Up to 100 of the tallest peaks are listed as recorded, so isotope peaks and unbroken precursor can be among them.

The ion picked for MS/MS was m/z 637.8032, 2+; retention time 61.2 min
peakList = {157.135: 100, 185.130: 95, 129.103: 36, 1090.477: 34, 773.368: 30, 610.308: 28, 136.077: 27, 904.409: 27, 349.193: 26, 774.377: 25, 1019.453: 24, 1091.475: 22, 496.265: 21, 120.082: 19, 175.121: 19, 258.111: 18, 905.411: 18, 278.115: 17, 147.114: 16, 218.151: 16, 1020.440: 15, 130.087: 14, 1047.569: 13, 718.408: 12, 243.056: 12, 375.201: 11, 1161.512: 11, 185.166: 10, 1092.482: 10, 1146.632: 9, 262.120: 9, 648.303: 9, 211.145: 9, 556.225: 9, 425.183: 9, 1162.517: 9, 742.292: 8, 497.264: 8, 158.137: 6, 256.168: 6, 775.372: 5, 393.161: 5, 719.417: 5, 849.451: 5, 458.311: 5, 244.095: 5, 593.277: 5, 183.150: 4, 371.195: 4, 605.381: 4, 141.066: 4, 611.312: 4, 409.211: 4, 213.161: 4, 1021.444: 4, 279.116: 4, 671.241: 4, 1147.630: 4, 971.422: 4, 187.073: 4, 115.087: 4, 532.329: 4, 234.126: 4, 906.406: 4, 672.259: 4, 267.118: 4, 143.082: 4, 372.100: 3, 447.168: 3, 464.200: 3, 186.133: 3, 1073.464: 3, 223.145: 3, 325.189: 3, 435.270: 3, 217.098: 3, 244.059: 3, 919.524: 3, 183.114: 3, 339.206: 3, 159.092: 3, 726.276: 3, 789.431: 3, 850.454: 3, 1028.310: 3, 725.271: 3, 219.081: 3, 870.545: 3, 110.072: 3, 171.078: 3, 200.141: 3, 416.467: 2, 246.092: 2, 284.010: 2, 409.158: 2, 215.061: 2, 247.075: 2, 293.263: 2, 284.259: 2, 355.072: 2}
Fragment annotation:
147.114,y1 +K
218.151,y2 +A
349.193,y3 +M
496.265,y4 +F
610.308,y5 +N
773.368,y6 +Y
904.409,y7 +M
1090.477,y9 +AD
1161.512,y10 +A
185.130,b2 +LA
256.168,b3 +A
371.195,b4 +D
129.103,y1-H2O
130.087,y1-NH3
200.141,y2-H2O
593.277,y5-NH3
157.135,a2
115.087,AA-CO internal
143.082,AA internal
187.073,AD internal
219.081,DM-CO internal
234.126,NF-CO internal
247.075,DM internal
258.111,AAD internal
262.120,NF internal
278.115,YN internal
279.116,FM internal
393.161,NFM internal
409.158,MYN internal
425.183,YNF internal
464.200,NFMA internal
556.225,MYNF internal
120.082,imm F
136.077,imm Y
158.137,a2 iso1
186.133,b2 iso1
497.264,y4 iso1
611.312,y5 iso1
774.377,y6 iso1
905.411,y7 iso1
1091.475,y9 iso1
1092.482,y9 iso2
1162.517,y10 iso1
Top hit: LAADMYNFMAK - near certain, 99%
PTMs: none
Calculated mass: 1273.5835 Da
Precursor error: +6.5 ppm
Intensity explained: 70%
Bond coverage: 10 of 10
Protein match: Rho GTPase-activating protein 17 (ARHGAP17, Q68EM7)
Neutral mass: 1273.592 Da
Residues the ladder does not order: none

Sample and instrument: The sample originates from Homo sapiens. The method of fragmentation was HCD.